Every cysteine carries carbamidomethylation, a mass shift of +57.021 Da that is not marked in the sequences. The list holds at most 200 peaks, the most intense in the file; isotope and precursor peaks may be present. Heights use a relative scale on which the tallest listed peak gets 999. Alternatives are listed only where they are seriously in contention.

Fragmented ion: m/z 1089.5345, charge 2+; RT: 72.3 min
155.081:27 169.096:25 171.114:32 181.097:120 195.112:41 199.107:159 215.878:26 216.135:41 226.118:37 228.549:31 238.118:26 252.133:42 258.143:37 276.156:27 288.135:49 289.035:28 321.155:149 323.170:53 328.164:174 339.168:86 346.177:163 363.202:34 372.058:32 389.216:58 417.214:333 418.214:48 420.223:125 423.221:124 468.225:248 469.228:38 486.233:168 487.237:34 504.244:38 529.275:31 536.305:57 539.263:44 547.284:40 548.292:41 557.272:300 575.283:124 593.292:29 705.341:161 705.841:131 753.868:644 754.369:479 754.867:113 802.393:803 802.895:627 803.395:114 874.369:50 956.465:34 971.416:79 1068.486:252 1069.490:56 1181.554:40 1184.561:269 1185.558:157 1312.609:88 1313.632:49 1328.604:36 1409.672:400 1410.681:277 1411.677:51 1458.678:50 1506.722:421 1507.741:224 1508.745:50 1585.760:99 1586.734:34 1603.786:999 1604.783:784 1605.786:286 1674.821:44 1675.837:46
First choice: SAPTFAPPPGAPMSFADIFEK
Certainty: confident, 99%
Mods: none; Formula: C102H148N22O29S; Error: +1.9 ppm; Bonds covered: 10 of 20; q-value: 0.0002; Species: Caulobacter vibrioides; Measured neutral mass: 2177.054 Da
What each peak is:
276.156	y2
423.221	y3
536.305	y4
956.465	y8
1184.561	y10
1312.609	y12
1409.672	y13
705.341	y13++
1506.722	y14
753.868	y14++
1603.786	y15
802.393	y15++
1674.821	y16
504.244	b5
575.283	b6
258.143	y2-H2O
1585.760	y15-H2O
1586.734	y15-NH3
238.118	b3-H2O
339.168	b4-H2O
486.233	b5-H2O
557.272	b6-H2O
547.284	a6
155.081	int. PG
169.096	int. AP
171.114	int. PT-CO
181.097	int. PT-H2O
195.112	int. PP
199.107	int. PT
226.118	int. PGA
252.133	int. PPG
323.170	int. PPGA
328.164	int. PTF-H2O
346.177	int. PTF
363.202	int. APPP
417.214	int. APTF
420.223	int. PPPGA
418.214	int. APTF iso1
487.237	b5-H2O iso1
705.841	y13++ iso1
754.369	y14++ iso1
754.867	y14++ iso2
802.895	y15++ iso1
803.395	y15++ iso2
1185.558	y10 iso1
1410.681	y13 iso1
1411.677	y13 iso2
1604.783	y15 iso1
1605.786	y15 iso2
1675.837	y16 iso1

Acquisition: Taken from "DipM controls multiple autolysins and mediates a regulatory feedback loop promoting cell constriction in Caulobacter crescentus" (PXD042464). Organism(s): Caulobacter vibrioides. Sample details: strain: NA1000 derivative; material: cells; extract: anti-FLAG co-immunoprecipitation after formaldehyde crosslinking. Proteins were cut into peptides with trypsin. Spectra were acquired by HCD fragmentation; the instrument was Q Exactive Plus.